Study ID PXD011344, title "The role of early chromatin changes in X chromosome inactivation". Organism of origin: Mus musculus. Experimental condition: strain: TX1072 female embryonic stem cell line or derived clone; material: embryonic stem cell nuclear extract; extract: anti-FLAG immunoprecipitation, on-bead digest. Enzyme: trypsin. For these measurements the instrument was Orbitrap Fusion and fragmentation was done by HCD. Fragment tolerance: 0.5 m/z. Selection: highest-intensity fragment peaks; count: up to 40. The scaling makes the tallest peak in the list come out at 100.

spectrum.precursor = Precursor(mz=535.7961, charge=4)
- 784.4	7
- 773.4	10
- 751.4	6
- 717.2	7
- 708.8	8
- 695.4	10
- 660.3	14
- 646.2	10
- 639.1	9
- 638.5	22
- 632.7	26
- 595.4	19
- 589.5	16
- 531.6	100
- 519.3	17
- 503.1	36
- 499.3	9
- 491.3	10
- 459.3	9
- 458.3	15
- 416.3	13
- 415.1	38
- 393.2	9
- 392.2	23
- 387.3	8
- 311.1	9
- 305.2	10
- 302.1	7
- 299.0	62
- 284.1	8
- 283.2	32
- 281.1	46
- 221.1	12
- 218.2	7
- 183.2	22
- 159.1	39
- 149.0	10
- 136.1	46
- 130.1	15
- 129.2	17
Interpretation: QVEEILRLEKEIEDLQR - 0.90
Mods: none
Theoretical neutral mass: 2139.1535 Da
Matched intensity: 23%
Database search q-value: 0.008
From protein: Unconventional myosin-X (Myo10, F8VQB6)
Location: 885-901
Measured neutral mass: 2139.155 Da
Order taken from the database: Q1-V2, E4-L8, E9-E11, E13-R17
Fragment annotation: y5 at 660.3 | y6 at 773.4 | y14 3+ at 595.4 | y15 3+ at 638.5 | b8 2+ at 491.3 | b6-NH3 at 695.4 | precursor-H2O 4+ at 531.6